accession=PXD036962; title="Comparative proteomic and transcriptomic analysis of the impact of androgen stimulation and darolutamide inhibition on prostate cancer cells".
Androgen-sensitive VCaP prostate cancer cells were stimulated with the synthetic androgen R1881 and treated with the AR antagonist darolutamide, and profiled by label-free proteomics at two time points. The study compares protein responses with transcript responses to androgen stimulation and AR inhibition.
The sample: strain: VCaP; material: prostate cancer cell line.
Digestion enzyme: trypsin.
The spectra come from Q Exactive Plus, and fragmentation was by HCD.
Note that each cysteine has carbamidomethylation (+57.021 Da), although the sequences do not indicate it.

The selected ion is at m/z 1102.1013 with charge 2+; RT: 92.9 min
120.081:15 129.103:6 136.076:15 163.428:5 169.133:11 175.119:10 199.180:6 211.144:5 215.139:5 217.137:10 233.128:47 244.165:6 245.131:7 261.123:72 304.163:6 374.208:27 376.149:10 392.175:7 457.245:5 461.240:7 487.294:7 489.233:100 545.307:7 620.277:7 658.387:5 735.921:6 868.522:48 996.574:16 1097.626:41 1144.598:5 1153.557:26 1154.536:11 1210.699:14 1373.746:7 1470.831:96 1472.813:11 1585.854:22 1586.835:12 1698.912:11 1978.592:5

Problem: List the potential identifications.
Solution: LMPYLDPYITQPIIQIER, probability 0.99

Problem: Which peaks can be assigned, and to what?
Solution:
175.12 → y1 +R
304.16 → y2 +E
545.31 → y4 +QI
658.39 → y5 +I
868.52 → y7 +PI
996.57 → y8 +Q
1097.63 → y9 +T
1210.70 → y10 +I
1470.83 → y12 +PY
735.92 → y12++
1585.85 → y13 +D
1698.91 → y14 +L
245.13 → b2 +LM
217.14 → a2
211.14 → int PI
215.14 → int IT
233.13 → int PY-CO
261.12 → int PY
374.21 → int PYL
376.15 → int DPY
489.23 → int PYLD
136.08 → Y immonium

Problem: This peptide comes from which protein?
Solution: Phosphoinositide 3-kinase regulatory subunit 4 (PIK3R4, Q99570), residues 695 to 712.